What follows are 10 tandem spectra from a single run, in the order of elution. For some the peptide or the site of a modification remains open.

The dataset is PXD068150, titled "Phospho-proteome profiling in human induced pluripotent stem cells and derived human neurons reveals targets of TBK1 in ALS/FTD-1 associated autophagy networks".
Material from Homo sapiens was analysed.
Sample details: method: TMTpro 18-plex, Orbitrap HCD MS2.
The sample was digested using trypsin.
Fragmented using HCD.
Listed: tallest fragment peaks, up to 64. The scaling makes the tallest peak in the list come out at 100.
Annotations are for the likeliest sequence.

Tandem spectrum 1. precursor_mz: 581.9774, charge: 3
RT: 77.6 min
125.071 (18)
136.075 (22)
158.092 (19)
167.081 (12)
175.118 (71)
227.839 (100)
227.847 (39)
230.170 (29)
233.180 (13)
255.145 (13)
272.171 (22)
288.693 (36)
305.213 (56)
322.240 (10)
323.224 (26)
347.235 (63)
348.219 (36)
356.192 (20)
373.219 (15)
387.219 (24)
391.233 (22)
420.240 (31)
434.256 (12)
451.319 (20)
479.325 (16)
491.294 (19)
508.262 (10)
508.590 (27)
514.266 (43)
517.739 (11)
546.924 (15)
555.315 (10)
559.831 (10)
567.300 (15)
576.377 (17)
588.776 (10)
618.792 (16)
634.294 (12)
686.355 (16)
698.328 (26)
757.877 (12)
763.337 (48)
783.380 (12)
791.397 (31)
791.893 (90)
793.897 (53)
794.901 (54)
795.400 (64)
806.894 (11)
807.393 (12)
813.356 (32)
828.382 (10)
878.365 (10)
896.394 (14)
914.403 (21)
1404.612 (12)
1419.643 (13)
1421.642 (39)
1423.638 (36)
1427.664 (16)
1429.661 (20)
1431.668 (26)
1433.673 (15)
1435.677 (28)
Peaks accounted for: {"y1": 175.12, "y3": 373.22, "y5": 634.29, "y6": 763.34, "y7": 878.37, "b1": 434.26, "b3++": 491.29, "b6++": 686.36, "y1-NH3": 158.09, "y3-NH3": 356.19, "whole tag": 305.21}
Proposed peptide: (tmtpro)-EK(tmtpro)DEC(cam)TPTR (fairly confident)
Error: -0.8 ppm
Protein match: U2 snRNP-associated SURP motif-containing protein (U2SURP, O15042)
Precursor neutral mass: 1742.910 Da
Order not shown by the fragments: C5-T6, P7-T8

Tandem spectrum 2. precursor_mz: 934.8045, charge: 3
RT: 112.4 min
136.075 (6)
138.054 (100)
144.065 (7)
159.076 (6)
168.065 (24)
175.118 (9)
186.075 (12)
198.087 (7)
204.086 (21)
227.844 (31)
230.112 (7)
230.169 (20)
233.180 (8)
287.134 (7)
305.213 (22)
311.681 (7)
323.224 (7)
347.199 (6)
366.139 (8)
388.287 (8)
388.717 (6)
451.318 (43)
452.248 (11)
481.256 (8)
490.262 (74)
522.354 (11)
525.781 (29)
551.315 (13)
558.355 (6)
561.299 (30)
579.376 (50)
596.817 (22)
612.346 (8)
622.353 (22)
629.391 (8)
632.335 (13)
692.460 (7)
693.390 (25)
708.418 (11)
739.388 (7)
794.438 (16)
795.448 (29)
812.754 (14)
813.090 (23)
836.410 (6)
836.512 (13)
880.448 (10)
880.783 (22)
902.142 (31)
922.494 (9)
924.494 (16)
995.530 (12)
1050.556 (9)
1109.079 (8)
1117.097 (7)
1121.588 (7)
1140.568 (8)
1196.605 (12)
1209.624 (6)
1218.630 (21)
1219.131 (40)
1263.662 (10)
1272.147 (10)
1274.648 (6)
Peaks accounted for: {"y1": 451.32, "y2": 579.38, "y3": 692.46, "y5": 836.51, "y8": 1209.62, "b6-H3PO4++": 612.35, "parent-H3PO4+++": 902.14, "whole tag": 305.21}
Proposed peptide: (tmtpro)-K(tmtpro)NSS(ph)TDQGSDEEGSLQK(tmtpro) (tentative); else (tmtpro)-K(tmtpro)NSST(ph)DQGSDEEGSLQK(tmtpro) (doubtful); else (tmtpro)-K(tmtpro)NS(ph)STDQGSDEEGSLQK(tmtpro) (doubtful)
Same sequence; the site is what is uncertain.
Protein match: General transcription factor 3C polypeptide 1 (GTF3C1, Q12789)
Precursor neutral mass: 2801.392 Da

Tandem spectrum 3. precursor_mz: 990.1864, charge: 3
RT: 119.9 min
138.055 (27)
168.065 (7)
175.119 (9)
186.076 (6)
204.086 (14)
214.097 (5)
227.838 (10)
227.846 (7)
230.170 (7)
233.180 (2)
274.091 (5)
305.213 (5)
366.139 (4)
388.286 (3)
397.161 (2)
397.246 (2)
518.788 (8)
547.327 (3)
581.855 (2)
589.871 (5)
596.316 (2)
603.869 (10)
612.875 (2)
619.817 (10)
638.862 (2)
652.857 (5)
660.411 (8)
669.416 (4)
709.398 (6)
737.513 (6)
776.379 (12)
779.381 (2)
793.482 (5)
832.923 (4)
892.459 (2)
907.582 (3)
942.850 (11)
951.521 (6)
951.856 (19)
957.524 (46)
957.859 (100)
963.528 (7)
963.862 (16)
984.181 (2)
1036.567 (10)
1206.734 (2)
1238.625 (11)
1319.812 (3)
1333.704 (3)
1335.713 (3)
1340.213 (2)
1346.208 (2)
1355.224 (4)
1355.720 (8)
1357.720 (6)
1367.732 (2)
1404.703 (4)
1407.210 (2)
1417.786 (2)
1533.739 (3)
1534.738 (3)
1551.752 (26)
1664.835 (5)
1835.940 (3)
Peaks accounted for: {"y1": 175.12, "y4": 793.48, "y4++": 397.25, "y6": 1036.57, "y6++": 518.79, "y8": 1238.63, "y8++": 619.82, "y11": 1551.75, "y11++": 776.38, "y12": 1664.84, "y12++": 832.92, "b1": 737.51, "b5++": 596.32, "b6++": 652.86, "b7": 1417.79, "b7++": 709.40, "y11-H2O": 1533.74, "y11-NH3": 1534.74, "b3-H3PO4": 907.58, "b5-H3PO4++": 547.33, "b6-H3PO4": 1206.73, "b6-H3PO4++": 603.87, "b7-H3PO4": 1319.81, "b7-H3PO4++": 660.41, "parent-H3PO4+++": 957.52, "parent-H2O+++": 984.18, "whole tag": 305.21, "parent-H3PO4+++ M+1": 957.86}
Proposed peptide: (tmtpro)-K(tmtpro)TS(ph)EGIIPTDSDNEK(tmtpro)GER (leaning); else (tmtpro)-K(tmtpro)T(ph)SEGIIPTDSDNEK(tmtpro)GER (doubtful)
Same sequence; the site is what is uncertain.
Protein match: Phosphatidylinositol 3,4,5-trisphosphate-dependent Rac exchanger 2 protein (PREX2, Q70Z35)
Precursor neutral mass: 2967.537 Da

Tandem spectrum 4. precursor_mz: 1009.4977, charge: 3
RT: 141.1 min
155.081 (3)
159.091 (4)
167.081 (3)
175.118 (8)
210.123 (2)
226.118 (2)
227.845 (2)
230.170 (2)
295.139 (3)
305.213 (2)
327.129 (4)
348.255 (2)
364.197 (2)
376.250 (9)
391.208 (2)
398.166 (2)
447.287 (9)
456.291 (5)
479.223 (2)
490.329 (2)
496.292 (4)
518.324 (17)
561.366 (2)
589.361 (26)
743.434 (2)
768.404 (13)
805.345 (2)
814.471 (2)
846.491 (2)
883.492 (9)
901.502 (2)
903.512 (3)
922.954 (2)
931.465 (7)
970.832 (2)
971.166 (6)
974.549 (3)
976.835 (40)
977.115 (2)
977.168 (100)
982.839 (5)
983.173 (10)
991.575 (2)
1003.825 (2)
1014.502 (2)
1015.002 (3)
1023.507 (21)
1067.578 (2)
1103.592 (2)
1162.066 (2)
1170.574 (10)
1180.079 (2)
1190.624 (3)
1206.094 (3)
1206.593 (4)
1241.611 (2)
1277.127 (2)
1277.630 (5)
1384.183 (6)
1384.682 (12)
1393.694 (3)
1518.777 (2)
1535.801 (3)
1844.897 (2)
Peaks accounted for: {"y1": 175.12, "y4": 456.29, "y10": 991.58, "y10++": 496.29, "y15": 1535.80, "y15++": 768.40, "y19++": 931.47, "b1": 376.25, "b2": 447.29, "b3": 518.32, "b4": 589.36, "b6": 743.43, "b7": 814.47, "b8": 901.50, "y8-NH3": 846.49, "y9-NH3": 903.51, "y10-NH3": 974.55, "y11-NH3": 1103.59, "y12-NH3": 1190.62, "y15-NH3": 1518.78, "y19-NH3": 1844.90, "y19-NH3++": 922.95, "y21-H3PO4++": 1014.50, "y25-H3PO4++": 1170.57, "y26-H3PO4++": 1206.09, "y27-H3PO4++": 1241.61, "y28-H3PO4++": 1277.13, "b8-H2O": 883.49, "b10-H3PO4": 1067.58, "b14-H3PO4": 1393.69, "a1": 348.26, "a3": 490.33, "a4": 561.37, "parent-H3PO4+++": 976.84, "parent-NH3+++": 1003.83, "internal PG": 155.08, "internal APG": 226.12, "internal PGGD": 327.13, "internal PGGDA": 398.17, "Imm-W": 159.09, "whole tag": 305.21, "parent-H3PO4+++ M+1": 977.17, "y21-H3PO4++ M+1": 1015.00, "y26-H3PO4++ M+1": 1206.59, "y28-H3PO4++ M+1": 1277.63}
Proposed peptide: (tmtpro)-AAAAPGASPS(ph)PGGDAAWSEAGPGPRPLAR (tentative); else (tmtpro)-AAAAPGAS(ph)PSPGGDAAWSEAGPGPRPLAR (doubtful)
Same sequence; the site is what is uncertain.
Protein match: DNA mismatch repair protein Msh6 (MSH6, P52701)
Precursor neutral mass: 3025.471 Da

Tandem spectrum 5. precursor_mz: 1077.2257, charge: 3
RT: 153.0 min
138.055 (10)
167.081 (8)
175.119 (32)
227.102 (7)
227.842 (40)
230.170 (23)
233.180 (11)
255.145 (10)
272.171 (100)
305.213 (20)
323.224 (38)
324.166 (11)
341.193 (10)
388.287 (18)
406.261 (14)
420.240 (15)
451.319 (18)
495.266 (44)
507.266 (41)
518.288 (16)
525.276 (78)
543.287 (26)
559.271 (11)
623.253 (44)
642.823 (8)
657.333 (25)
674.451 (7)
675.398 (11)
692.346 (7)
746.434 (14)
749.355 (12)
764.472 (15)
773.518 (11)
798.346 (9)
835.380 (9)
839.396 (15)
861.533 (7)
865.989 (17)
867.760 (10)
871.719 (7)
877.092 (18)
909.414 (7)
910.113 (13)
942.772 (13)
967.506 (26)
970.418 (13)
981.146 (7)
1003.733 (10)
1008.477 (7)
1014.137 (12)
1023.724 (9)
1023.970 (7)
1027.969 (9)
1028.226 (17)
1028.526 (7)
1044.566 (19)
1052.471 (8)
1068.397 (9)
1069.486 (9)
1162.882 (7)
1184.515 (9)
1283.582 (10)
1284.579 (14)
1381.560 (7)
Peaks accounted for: {"y5": 559.27, "y9": 967.51, "y13++": 865.99, "y16++": 1044.57, "b1": 406.26, "b4": 675.40, "b5": 746.43, "whole tag": 305.21}
Proposed peptide: (tmtpro)-TPTAAT(ph)SQEEVPPHK(tmtpro)PPTLPLDQS (leaning); else (tmtpro)-TPTAATS(ph)QEEVPPHK(tmtpro)PPTLPLDQS (doubtful)
Same sequence; the site is what is uncertain.
Protein match: Chromatin remodeling regulator CECR2 (CECR2, Q9BXF3)
Precursor neutral mass: 3228.655 Da

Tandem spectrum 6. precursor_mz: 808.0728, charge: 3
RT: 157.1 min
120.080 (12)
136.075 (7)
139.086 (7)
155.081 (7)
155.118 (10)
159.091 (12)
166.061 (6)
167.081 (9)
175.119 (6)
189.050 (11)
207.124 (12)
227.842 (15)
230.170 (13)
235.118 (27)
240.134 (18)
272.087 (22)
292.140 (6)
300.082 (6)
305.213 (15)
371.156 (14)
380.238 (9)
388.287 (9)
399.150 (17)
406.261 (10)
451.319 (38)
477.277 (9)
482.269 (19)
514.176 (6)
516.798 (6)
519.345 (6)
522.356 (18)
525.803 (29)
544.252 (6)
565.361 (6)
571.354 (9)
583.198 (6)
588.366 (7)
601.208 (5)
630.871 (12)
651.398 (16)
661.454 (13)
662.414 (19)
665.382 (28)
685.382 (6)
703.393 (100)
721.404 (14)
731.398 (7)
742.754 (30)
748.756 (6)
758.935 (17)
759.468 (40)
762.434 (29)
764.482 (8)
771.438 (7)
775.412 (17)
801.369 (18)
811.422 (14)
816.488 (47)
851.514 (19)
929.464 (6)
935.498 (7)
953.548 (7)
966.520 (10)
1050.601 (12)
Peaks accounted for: {"y1": 451.32, "y2": 565.36, "y3": 662.41, "y4": 759.47, "y4++": 380.24, "y5": 816.49, "y6": 953.55, "y6++": 477.28, "y7": 1050.60, "y7++": 525.80, "y9++": 630.87, "y12++": 811.42, "b1": 406.26, "b2": 519.35, "b4": 801.37, "y10-H3PO4++": 665.38, "y12-H3PO4++": 762.43, "b3-H3PO4": 588.37, "b4-H3PO4": 703.39, "parent-H3PO4+++": 775.41, "internal GP": 155.08, "internal PH-CO": 207.12, "internal PH": 235.12, "internal PHG": 292.14, "whole tag": 305.21}
Proposed peptide: (tmtpro)-TLS(ph)DPPS(ph)PLPHGPPNK(tmtpro) (confident)
Error: -1.1 ppm
Protein match: Arf-GAP with SH3 domain, ANK repeat and PH domain-containing protein 1 (ASAP1, Q9ULH1)
Precursor neutral mass: 2421.197 Da
Order not shown by the fragments: S3-D4, P5-S7, P8-L9

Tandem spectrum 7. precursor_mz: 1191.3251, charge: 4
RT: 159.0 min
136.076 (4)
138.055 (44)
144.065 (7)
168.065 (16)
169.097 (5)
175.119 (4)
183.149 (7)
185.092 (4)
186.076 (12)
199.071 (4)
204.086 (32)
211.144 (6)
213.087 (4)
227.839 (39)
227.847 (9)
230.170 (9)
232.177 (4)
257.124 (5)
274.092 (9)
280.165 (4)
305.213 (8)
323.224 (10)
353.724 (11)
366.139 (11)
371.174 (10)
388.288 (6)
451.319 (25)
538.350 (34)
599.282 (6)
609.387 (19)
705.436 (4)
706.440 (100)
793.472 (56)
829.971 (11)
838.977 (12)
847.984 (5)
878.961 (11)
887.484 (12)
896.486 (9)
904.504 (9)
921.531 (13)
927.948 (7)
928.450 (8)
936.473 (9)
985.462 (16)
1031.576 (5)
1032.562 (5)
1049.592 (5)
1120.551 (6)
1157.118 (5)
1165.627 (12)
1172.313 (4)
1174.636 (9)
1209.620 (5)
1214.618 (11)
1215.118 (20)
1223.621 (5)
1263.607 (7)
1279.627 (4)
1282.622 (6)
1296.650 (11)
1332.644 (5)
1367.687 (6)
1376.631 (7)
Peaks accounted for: {"y1": 451.32, "y2": 538.35, "y3": 609.39, "y4": 706.44, "y4++": 353.72, "y5": 793.47, "y6": 921.53, "y7": 1049.59, "y9": 1296.65, "y10": 1367.69, "b12++": 927.95, "y6-NH3": 904.50, "y7-H2O": 1031.58, "y7-NH3": 1032.56, "y9-NH3": 1279.63, "b12-H3PO4++": 878.96, "internal PA": 169.10, "internal PL-CO": 183.15, "internal SP": 185.09, "internal PL": 211.14, "internal DP": 213.09, "internal QQ": 257.12, "internal PLC(cam)": 371.17, "internal PLC(cam)VE": 599.28, "whole tag": 305.21, "b12++ M+1": 928.45}
Proposed peptide: (tmtpro)-LRSRPQS(ph)LT(ph)HVDNGIVATDPLC(cam)VESNAASC(cam)QQSPASK(tmtpro) (doubtful); else (tmtpro)-LRS(ph)RPQS(ph)LTHVDNGIVATDPLC(cam)VESNAASC(cam)QQSPASK(tmtpro) (doubtful); else (tmtpro)-LRS(ph)RPQSLT(ph)HVDNGIVATDPLC(cam)VESNAASC(cam)QQSPASK(tmtpro) (doubtful); else (tmtpro)-LRSRPQSLT(ph)HVDNGIVATDPLC(cam)VES(ph)NAASC(cam)QQSPASK(tmtpro) (doubtful)
Same sequence; the site is what is uncertain.
Precursor neutral mass: 4761.271 Da

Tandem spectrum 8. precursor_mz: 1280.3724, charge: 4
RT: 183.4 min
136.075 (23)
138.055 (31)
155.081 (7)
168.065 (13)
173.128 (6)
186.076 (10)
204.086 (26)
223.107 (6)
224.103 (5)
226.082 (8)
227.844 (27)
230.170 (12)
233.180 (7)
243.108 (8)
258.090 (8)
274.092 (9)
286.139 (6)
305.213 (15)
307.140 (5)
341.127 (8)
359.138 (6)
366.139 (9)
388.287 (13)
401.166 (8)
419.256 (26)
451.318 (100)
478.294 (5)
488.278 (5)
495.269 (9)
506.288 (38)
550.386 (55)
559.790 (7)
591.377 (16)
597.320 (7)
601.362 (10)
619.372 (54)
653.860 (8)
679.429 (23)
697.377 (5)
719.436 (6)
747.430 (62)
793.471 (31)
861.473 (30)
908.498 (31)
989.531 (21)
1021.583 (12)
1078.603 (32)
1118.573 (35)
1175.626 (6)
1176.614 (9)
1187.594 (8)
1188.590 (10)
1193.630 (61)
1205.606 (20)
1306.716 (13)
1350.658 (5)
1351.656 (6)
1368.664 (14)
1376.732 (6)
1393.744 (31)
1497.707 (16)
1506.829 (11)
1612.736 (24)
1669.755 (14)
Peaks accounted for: {"y1": 451.32, "y2": 550.39, "y3": 679.43, "y4": 793.47, "y5": 908.50, "y6": 1021.58, "y7": 1078.60, "y8": 1193.63, "y8++": 597.32, "y9": 1306.72, "y9++": 653.86, "y10": 1393.74, "y10++": 697.38, "y11": 1506.83, "b1": 419.26, "b2": 506.29, "b3": 619.37, "b4": 747.43, "b5": 861.47, "b6": 989.53, "b7": 1118.57, "b8": 1205.61, "b9": 1368.66, "b10": 1497.71, "b11": 1612.74, "b12": 1669.76, "y8-H2O": 1175.63, "y8-NH3": 1176.61, "b2-H2O": 488.28, "b3-H2O": 601.36, "b8-H2O": 1187.59, "b9-H2O": 1350.66, "a2": 478.29, "a3": 591.38, "a4": 719.44, "internal GP": 155.08, "internal QN": 243.11, "internal PC(cam)": 258.09, "internal LDG": 286.14, "internal PC(cam)T-H2O": 341.13, "internal PC(cam)T": 359.14, "internal DGLD": 401.17, "Imm-Y": 136.08, "whole tag": 305.21, "b8-H2O M+1": 1188.59, "b9-H2O M+1": 1351.66}
Proposed peptide: (tmtpro)-NSIQNQESYEDGPC(cam)TITSNK(tmtpro)NS(ph)DNNLLSLDGLDNEVK(tmtpro) (doubtful); else (tmtpro)-NSIQNQESYEDGPC(cam)TITS(ph)NK(tmtpro)NSDNNLLSLDGLDNEVK(tmtpro) (doubtful); else (tmtpro)-NSIQNQESYEDGPC(cam)T(ph)ITSNK(tmtpro)NSDNNLLSLDGLDNEVK(tmtpro) (doubtful); else (tmtpro)-NSIQNQESYEDGPC(cam)TIT(ph)SNK(tmtpro)NSDNNLLSLDGLDNEVK(tmtpro) (doubtful)
Same sequence; the site is what is uncertain.
Protein match: Trafficking protein particle complex subunit 8 (TRAPPC8, Q9Y2L5)
Precursor neutral mass: 5117.460 Da

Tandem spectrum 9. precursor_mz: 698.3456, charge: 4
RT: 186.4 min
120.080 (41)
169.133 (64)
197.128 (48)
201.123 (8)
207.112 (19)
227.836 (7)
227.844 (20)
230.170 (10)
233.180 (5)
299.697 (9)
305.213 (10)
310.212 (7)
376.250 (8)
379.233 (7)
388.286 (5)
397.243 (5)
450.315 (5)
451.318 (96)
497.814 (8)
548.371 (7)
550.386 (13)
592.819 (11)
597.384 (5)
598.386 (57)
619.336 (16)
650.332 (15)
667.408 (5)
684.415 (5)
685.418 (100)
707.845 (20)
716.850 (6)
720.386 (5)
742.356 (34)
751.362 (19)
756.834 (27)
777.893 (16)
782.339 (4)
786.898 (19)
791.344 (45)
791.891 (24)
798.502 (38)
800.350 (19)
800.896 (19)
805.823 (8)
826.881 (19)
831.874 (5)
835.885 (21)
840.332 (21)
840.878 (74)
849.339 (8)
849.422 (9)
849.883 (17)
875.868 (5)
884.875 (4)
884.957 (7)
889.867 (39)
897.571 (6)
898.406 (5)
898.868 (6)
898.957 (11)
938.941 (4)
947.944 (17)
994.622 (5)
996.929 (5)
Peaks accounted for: {"y1": 451.32, "y2": 598.39, "y2++": 299.70, "y3": 685.42, "y4": 798.50, "y5": 897.57, "y6": 994.62, "y6++": 497.81, "b1": 376.25, "b3": 619.34, "b4": 720.39, "b11++": 805.82, "b12++": 849.34, "b13++": 898.87, "b15++": 996.93, "y3-H2O": 667.41, "b11-H3PO4++": 756.83, "b12-H3PO4++": 800.35, "b12-H2O++": 840.33, "b13-H3PO4++": 849.88, "b13-H2O++": 889.87, "b14-H3PO4++": 898.41, "b15-H3PO4++": 947.94, "internal VP-CO": 169.13, "internal VP": 197.13, "internal IS": 201.12, "internal PVI": 310.21, "internal PVIS": 397.24, "Imm-F": 120.08, "whole tag": 305.21}
Proposed peptide: (tmtpro)-AQDTIS(ph)RGS(ph)DDSVPVISFK(tmtpro) (leaning); else (tmtpro)-AQDT(ph)IS(ph)RGSDDSVPVISFK(tmtpro) (doubtful); else (tmtpro)-AQDT(ph)ISRGS(ph)DDSVPVISFK(tmtpro) (doubtful)
Same sequence; the site is what is uncertain.
Protein match: Ribosomal protein S6 kinase delta-1 (RPS6KC1, Q96S38)
Precursor neutral mass: 2789.353 Da

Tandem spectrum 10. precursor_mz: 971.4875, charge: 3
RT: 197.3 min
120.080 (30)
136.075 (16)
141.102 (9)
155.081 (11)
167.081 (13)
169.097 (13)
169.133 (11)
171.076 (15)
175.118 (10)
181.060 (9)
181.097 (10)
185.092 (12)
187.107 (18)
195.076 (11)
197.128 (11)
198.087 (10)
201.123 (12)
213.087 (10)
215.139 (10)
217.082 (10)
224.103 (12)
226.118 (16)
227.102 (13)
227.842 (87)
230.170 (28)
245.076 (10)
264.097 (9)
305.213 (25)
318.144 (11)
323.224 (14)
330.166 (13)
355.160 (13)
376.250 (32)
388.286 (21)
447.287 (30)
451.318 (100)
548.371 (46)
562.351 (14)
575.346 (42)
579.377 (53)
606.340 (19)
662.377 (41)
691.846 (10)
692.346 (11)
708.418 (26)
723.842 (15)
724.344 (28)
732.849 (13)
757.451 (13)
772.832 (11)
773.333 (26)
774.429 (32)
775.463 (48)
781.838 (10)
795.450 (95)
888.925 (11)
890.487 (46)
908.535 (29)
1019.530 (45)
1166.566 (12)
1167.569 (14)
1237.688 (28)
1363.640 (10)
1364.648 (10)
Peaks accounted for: {"y1": 451.32, "y2": 579.38, "y3": 708.42, "y4": 795.45, "y5": 908.54, "y8": 1237.69, "b1": 376.25, "b2": 447.29, "b3": 575.35, "b4": 662.38, "b5": 775.46, "b6": 890.49, "b7": 1019.53, "b8": 1166.57, "y2-NH3": 562.35, "b5-H2O": 757.45, "b10-H3PO4": 1363.64, "internal TI-H2O": 197.13, "internal SL": 201.12, "internal TI": 215.14, "internal TD": 217.08, "internal DE": 245.08, "internal ITD": 330.17, "whole tag": 305.21, "b8 M+1": 1167.57, "b10-H3PO4 M+1": 1364.65}
Proposed peptide: (tmtpro)-AAQSLDEM(ox)S(ph)QTITDLLSEQK(tmtpro) (leaning); else (tmtpro)-AAQSLDEM(ox)SQT(ph)ITDLLSEQK(tmtpro) (doubtful)
Same sequence; the site is what is uncertain.
Protein match: RB1-inducible coiled-coil protein 1 (RB1CC1, Q8TDY2)
Precursor neutral mass: 2911.441 Da